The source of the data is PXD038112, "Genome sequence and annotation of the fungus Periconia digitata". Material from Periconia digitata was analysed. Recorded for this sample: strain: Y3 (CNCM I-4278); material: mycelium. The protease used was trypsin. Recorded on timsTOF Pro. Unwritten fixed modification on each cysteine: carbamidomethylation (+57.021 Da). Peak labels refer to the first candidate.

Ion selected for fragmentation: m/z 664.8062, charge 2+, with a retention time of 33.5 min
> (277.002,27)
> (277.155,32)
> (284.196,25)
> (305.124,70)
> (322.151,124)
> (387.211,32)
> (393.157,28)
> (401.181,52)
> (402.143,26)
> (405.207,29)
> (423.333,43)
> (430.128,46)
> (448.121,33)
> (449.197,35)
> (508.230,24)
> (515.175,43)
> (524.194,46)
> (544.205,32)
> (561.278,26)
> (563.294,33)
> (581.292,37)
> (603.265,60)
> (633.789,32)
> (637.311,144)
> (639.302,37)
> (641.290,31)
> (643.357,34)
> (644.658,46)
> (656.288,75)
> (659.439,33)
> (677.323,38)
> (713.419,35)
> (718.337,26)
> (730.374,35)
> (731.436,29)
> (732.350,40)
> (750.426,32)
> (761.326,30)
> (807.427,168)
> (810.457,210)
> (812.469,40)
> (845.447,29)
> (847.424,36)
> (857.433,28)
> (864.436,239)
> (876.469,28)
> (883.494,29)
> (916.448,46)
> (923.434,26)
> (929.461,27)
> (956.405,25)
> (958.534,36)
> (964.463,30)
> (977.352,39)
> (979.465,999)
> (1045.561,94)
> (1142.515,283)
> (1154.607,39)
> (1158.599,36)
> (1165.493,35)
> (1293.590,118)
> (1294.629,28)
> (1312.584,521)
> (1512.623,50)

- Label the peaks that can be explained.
  y5: 637.311
y7: 807.427
y8: 864.436
y9: 979.465
y10: 1142.515
y3-18: 405.207
y8-17: 847.424
a2: 322.151
p-17(2+): 656.288

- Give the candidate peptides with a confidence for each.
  {"WYDGGIDVFEK": 0.99}

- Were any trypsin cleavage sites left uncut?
  No site was missed.

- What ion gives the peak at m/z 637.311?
  The identity of the m/z 637.311 peak is y5: the last 5 residues (DVFEK), charge 1+.

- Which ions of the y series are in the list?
  y5, y7, y8, y9 and y10.

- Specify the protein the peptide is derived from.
  D-arabinono-1,4-lactone oxidase (PDIGIT_LOCUS9502, A0A9W4ULF4), residues 537 to 547.